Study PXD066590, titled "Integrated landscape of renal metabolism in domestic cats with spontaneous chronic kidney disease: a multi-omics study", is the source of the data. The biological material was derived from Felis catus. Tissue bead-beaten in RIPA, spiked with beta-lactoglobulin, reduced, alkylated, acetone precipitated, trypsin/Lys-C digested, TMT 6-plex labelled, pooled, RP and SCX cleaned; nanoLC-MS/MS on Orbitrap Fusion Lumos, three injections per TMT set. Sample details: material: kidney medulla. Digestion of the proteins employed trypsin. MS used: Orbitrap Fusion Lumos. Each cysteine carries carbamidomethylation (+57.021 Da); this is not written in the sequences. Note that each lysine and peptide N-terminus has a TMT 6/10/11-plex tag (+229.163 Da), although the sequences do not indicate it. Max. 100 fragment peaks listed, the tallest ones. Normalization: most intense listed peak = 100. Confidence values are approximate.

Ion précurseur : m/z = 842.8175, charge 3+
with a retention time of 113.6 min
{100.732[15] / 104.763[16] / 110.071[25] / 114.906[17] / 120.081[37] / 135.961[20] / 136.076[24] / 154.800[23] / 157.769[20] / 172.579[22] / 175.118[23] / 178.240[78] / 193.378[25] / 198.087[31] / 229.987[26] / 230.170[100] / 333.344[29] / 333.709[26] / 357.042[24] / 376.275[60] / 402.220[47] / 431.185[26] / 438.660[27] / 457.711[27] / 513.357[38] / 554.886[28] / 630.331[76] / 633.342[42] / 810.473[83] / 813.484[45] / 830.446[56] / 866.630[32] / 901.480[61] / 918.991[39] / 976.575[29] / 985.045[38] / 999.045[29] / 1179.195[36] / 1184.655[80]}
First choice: GDLDVTAPNLEGDLKGPK
Assignment confidence: 90%
Lower-ranked matches: none found
PTMs: only the fixed ones
Formula: C103[13C]12H191N24[15N]3O35
Precursor mass error: -0.1 ppm
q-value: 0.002
Protein's organism: Felis catus
Precursor neutral mass: 2525.431 Da
Fragment annotation: 230.170: tag ion; 376.275: y1; 402.220: b2; 630.331: b4; 813.484: y11(2+); 830.446: b6; 901.480: b7; 999.045: b15(2+)